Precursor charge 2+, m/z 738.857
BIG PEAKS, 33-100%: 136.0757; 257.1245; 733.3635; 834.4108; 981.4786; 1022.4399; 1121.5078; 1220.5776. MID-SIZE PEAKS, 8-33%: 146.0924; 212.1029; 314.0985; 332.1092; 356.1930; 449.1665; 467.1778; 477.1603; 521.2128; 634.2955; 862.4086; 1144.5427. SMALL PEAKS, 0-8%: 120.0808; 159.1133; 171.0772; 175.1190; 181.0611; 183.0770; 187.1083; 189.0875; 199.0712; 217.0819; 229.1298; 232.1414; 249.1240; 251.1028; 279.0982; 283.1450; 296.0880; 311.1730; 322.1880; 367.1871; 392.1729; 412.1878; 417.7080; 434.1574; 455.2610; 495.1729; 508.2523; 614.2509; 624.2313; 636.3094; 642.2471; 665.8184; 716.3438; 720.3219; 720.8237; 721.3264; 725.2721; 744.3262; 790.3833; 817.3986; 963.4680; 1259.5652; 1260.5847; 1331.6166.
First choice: (+57.02)-AQVVC(+57.02)EVLEC(+57.02)GR 0.40
Precursor neutral mass: 1475.699 Da
Peak labels: 175.1190 is y1, 229.1298 is a2, 232.1414 is y2, 257.1245 is b2, 356.1930 is b3, 367.1871 is y6^2, 392.1729 is y3, 455.2610 is b4, 521.2128 is y4, 634.2955 is y5, 665.8184 is y11-H2O^2, 716.3438 is y6-NH3, 733.3635 is y6, 862.4086 is y7, 1022.4399 is y8, 1121.5078 is y9, 1220.5776 is y10, 1331.6166 is y11-NH3

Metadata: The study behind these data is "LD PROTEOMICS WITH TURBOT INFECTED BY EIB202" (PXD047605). Material from Scophthalmus maximus was analysed. Recorded for this sample: material: liver lipid droplets; time: 48 hours post-injection; treatment: PBS injection (control). Protease used: trypsin. Measured on Q Exactive HF (HCD).